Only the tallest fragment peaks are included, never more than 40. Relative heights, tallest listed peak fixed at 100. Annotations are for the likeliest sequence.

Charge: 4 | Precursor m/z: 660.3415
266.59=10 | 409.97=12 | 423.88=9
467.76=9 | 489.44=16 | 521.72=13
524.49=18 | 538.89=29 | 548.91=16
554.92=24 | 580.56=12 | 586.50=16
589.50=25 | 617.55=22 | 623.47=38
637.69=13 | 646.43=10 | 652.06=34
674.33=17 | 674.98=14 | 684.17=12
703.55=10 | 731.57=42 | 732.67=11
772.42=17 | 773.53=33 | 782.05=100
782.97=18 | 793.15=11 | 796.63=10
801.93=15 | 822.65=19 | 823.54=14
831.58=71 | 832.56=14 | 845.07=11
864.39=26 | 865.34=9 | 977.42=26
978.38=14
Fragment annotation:
  467.76 y6++
  524.49 y7++
  617.55 y8++
  674.33 y9++
  731.57 y10++
  782.05 y11++
  521.72 y11+++
  831.58 y12++
  554.92 y12+++
  864.39 b5
  977.42 b6
  646.43 b9++
  703.55 b10++
  796.63 b11++
  865.34 b5 isotope
  978.38 b6 isotope
Call: (+229.16)-GFTTC(+125.05)IVTNNWLDDGDK(+229.16)R 0.99
PTMs: a TMT 6/10/11-plex tag on the N-terminus, N-ethylmaleimide on C5 and a TMT 6/10/11-plex tag on K17; Monoisotopic mass: 2637.3263 Da; Bond coverage: 8 of 17; Protein's organism: Mus musculus; Order not fixed by the main ion series: G1-C5, D13-R18

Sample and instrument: Organism: Mus musculus. The proteins had been digested by trypsin. Instrument: LTQ Orbitrap Velos, CID. Expect fragment mass errors of up to 0.5 m/z.